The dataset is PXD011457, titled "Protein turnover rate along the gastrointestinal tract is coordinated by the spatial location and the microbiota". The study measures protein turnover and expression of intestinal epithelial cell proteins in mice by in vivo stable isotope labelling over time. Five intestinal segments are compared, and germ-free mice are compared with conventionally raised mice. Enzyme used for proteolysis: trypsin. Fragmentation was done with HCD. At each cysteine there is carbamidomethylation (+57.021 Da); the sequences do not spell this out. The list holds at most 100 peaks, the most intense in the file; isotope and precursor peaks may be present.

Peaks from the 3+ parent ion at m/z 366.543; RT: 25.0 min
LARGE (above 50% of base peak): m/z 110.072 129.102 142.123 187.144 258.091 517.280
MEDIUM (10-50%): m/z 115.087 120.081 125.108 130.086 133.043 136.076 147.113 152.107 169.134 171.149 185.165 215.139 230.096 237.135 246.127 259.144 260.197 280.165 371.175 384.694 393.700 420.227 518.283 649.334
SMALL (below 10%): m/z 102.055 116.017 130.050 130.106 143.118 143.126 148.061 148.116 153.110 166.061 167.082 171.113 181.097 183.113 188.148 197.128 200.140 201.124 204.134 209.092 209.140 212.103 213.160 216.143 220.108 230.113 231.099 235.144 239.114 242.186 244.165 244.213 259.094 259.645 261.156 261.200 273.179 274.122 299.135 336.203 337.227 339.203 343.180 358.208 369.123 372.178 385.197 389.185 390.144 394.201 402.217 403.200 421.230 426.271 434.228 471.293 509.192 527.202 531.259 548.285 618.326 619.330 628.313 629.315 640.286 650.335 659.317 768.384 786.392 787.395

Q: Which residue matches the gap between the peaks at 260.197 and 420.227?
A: Here the gap is 160.030, a match for cysteine (C) with carbamidomethylation with its residue mass of 160.031.

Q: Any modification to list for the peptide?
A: No, none to report.

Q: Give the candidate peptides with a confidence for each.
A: IVVHTQCIK [0.99]

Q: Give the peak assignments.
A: 110.072: immonium H; 129.102: y1-H2O; 130.086: y1-NH3; 130.106: y1-H2O M+1; 133.043: immonium C(cam); 147.113: y1; 148.116: y1 M+1; 185.165: a2; 213.160: b2; 242.186: y2-H2O; 260.197: y2; 261.200: y2 M+1; 336.203: int. VVH; 384.694: y6-H2O++; 385.197: y6-H2O++ M+1; 390.144: int. TQC; 393.700: y6++; 394.201: y6++ M+1; 402.217: y3-H2O; 403.200: y3-NH3; 420.227: y3; 421.230: y3 M+1; 434.228: y7-H2O++; 527.202: int. HTQC; 531.259: y4-NH3; 548.285: y4; 649.334: y5; 650.335: y5 M+1; 768.384: y6-H2O; 786.392: y6; 787.395: y6 M+1

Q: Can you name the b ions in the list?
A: b2.

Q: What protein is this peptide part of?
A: Diacylglycerol kinase zeta (Dgkz, Q80UP3), residues 136 to 144.

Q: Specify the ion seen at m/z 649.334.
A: The annotation at m/z 649.334 is y5, which stands for the last 5 residues (TQCIK), charge 1+.

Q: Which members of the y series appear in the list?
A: y1, y2, y3, y4, y5 and y6.